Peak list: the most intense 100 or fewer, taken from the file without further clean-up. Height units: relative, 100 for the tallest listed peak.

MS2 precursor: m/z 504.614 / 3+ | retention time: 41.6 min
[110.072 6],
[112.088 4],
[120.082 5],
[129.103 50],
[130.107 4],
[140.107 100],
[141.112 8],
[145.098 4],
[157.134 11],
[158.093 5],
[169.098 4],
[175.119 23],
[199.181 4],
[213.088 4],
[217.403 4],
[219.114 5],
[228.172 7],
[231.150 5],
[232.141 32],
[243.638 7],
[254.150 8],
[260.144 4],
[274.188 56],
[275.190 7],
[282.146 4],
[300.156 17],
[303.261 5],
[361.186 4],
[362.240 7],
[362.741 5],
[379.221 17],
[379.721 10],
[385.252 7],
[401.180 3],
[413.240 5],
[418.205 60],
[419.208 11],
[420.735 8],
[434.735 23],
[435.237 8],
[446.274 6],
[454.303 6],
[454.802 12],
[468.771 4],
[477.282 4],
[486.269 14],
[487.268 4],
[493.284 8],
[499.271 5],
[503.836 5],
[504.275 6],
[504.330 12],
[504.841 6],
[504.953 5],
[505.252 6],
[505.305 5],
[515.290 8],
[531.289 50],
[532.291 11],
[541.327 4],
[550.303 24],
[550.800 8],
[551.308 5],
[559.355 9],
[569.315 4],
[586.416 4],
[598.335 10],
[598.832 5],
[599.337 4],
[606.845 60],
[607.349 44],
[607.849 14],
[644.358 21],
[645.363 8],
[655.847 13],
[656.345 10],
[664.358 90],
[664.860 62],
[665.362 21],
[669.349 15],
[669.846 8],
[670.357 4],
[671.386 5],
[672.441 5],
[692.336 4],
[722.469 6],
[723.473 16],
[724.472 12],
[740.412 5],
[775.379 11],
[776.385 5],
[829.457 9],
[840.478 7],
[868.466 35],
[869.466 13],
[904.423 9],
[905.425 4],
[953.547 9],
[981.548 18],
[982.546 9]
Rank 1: K[Propionyl]DLNRGQIIGEGR
How sure: 0.80
Next best: [Propionyl]-KDLNRGQIIGEGR - 0.10
Localization is not certain.
From protein: Small ribosomal subunit protein uS5m (MRPS5, P82675); Taxon: Homo sapiens
Peak labels (first sequence): 664.358 (y12²⁺), 664.860 (y12²⁺ isotope), 418.205 (y4), 606.845 (y11²⁺), 531.289 (y5), 607.349 (y11²⁺ isotope), 868.466 (b7), 232.141 (y2), 550.303 (y10²⁺), 175.119 (y1), 434.735 (b7²⁺), 665.362 (y12²⁺ 2nd isotope), 981.548 (b8), 300.156 (b2), 607.849 (y11²⁺ 2nd isotope), 655.847 (y12-NH3²⁺), 869.466 (b7 isotope), 532.291 (y5 isotope), 157.134 (a1), 419.208 (y4 isotope), 656.345 (y12-NH3²⁺ isotope), 598.335 (y11-NH3²⁺), 829.457 (y8), 982.546 (b8 isotope), 550.800 (y10²⁺ isotope), 435.237 (b7²⁺ isotope), 493.284 (y9²⁺), 158.093 (y1-NH3), 598.832 (y11-NH3²⁺ isotope), 740.412 (b6), 413.240 (b3), 361.186 (y3), 282.146 (b2-H2O), 112.088 (imm(R-NH3)), 599.337 (y11-NH3²⁺ 2nd isotope), 401.180 (y4-NH3)

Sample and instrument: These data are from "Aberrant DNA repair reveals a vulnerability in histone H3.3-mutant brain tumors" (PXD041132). The material is from Homo sapiens. Conditions of this sample: strain: U2OS; material: cells (histone gel bands from total extract). The sample was digested using trypsin. Spectra were acquired by HCD fragmentation; the instrument was Q Exactive HF.